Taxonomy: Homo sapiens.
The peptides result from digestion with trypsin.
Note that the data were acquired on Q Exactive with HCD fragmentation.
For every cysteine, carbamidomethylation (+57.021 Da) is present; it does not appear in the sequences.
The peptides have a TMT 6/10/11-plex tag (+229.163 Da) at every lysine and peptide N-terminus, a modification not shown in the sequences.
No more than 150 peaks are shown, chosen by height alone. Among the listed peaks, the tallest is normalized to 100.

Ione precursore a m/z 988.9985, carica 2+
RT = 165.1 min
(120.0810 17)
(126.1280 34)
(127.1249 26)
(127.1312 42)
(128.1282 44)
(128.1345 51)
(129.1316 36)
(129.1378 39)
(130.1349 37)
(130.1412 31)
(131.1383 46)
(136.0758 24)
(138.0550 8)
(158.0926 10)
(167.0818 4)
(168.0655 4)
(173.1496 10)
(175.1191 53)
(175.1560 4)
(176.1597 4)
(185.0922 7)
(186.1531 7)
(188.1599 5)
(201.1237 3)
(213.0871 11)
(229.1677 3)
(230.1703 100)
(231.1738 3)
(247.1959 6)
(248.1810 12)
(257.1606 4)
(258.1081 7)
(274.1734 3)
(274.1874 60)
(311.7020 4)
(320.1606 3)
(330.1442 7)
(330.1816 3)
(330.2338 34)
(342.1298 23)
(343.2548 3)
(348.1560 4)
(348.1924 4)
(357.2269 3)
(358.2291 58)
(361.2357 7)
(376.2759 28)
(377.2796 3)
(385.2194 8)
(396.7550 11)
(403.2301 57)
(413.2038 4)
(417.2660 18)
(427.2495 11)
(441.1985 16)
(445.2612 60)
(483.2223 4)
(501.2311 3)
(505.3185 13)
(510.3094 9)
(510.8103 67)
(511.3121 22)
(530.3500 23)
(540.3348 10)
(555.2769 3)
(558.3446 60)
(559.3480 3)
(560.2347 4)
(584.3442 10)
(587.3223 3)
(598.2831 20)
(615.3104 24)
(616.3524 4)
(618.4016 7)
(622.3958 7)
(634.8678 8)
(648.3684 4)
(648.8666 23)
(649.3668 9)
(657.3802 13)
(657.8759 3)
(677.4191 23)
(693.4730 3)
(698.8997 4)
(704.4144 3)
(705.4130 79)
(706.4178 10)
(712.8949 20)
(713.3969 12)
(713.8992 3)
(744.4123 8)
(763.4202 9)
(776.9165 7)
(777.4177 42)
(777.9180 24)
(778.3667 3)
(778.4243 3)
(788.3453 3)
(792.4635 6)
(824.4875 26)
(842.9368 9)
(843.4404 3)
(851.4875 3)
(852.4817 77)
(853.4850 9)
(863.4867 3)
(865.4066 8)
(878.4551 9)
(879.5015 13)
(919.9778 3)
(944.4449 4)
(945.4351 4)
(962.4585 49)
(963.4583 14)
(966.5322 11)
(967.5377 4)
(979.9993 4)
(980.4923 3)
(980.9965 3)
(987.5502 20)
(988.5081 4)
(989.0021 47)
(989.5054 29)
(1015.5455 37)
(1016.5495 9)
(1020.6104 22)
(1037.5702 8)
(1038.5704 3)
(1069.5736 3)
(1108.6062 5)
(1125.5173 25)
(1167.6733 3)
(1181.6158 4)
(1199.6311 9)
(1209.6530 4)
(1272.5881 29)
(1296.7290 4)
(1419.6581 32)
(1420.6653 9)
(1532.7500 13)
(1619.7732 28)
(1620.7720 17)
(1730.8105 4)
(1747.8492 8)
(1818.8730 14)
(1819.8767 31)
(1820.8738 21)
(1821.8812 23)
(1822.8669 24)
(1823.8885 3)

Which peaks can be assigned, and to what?
y1 175.1191; y2 274.1874; y3 403.2301; y5 615.3104; y6 778.3667; y7 865.4066; y8 962.4585; y9 1125.5173; y10 1272.5881; y11 1419.6581; y12 1532.7500; y13 1619.7732; b1 358.2291; b2 445.2612; b3 558.3446; b4 705.4130; b5 852.4817; b6 1015.5455; b8 1199.6311; y1-NH3 158.0926; y2-NH3 257.1606; y3-H2O 385.2194; y4-NH3 501.2311; y5-NH3 598.2831; y8-H2O 944.4449; y8-NH3 945.4351; b2-H2O 427.2495; b3-H2O 540.3348; b8-H2O 1181.6158; a1 330.2338; a2 417.2660; a3 530.3500; a4 677.4191; a5 824.4875; a6 987.5502; p-H2O++ 979.9993; p++ 989.0021; PS-H2O internal 167.0818; PS internal 185.0922; SL internal 201.1237; PD internal 213.0871; YPS-H2O internal 330.1442; SLF-H2O internal 330.1816; PDE internal 342.1298; YPS internal 348.1560; SLF internal 348.1924; PDEV internal 441.1985; PSYPD internal 560.2347; imm F 120.0810; imm Y 136.0758; intact tag 230.1703; reporter 126.1280; reporter 127.1249; reporter 127.1312; reporter 128.1282; reporter 128.1345; reporter 129.1316; reporter 129.1378; reporter 130.1349; reporter 130.1412; reporter 131.1383; intact tag isotope 231.1738; b3 isotope 559.3480; b4 isotope 706.4178; b5 isotope 853.4850; y8 isotope 963.4583; p-H2O++ isotope 980.4923; p-H2O++ 2nd isotope 980.9965; p++ isotope 989.5054; b6 isotope 1016.5495; y11 isotope 1420.6653; y13 isotope 1620.7720

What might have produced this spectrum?
  QSLFFYPSYPDEVR (99%)

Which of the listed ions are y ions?
y1, y2, y3, y5, y6, y7, y8, y9, y10, y11, y12 and y13.